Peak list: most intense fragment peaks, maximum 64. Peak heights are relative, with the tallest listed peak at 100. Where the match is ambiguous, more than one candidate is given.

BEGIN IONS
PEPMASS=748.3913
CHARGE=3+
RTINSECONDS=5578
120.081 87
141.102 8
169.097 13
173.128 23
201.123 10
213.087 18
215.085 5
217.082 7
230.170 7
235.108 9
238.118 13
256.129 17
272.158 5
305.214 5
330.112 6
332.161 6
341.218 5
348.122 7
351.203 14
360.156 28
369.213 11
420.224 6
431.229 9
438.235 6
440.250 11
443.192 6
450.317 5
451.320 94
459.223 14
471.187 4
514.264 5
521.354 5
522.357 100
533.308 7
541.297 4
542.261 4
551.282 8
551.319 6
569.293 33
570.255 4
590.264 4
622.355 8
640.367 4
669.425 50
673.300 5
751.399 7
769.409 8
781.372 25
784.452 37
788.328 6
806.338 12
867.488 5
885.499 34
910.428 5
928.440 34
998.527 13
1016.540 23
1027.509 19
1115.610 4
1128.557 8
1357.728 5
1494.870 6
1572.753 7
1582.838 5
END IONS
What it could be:
  SLPASLAEPDFVMTDFAK(+304.21) - 0.99
Modified residues: a TMTpro tag on K18; Molecular formula: C96[13C]7H160N20[15N]2O31S; Theoretical neutral mass: 2242.1516 Da; Precursor mass error: +0.2 ppm; Bonds covered: 11 of 17; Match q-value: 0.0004; From protein: Ubiquitin-like modifier-activating enzyme 1 (Uba1, Q5U300); Species: Rattus norvegicus; Precursor neutral mass: 2242.152 Da; Stretches of unproven order: S1-L2, P3-A4, S5-A7, P9-F11
Ions assigned: y1 451.320, y2 522.357, y3 669.425, y4 784.452, y5 885.499, y6 1016.540, y7 1115.610, b2 201.123, b4 369.213, b7 640.367, b8 769.409, b11 1128.557, y5-H2O 867.488, y6-H2O 998.527, b4-H2O 351.203, b5-H2O 438.235, b6-H2O 551.319, b7-H2O 622.355, b8-H2O 751.399, a2 173.128, a4 341.218, internal-PA-CO 141.102, internal-PA 169.097, internal-PD 213.087, internal-TD 217.082, internal-PAS-H2O 238.118, internal-PAS 256.129, internal-ASL 272.158, internal-MTD-H2O 330.112, internal-VMT 332.161, internal-MTD 348.122, internal-PDF 360.156, internal-PASLA 440.250, internal-PDFV 459.223, internal-PASLAE 569.293, internal-PDFVM 590.264, imm. F 120.081, tag ion 305.214

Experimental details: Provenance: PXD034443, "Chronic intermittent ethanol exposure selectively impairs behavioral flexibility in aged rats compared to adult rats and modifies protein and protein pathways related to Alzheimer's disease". Organism: Rattus norvegicus. The sample: material: hippocampus; time: young adult (8 weeks old at start); tmt mix: ethanol gavage and water gavage rats; fraction: 19. Cleavage enzyme: trypsin. Tandem mass spectra were obtained on Q Exactive HF.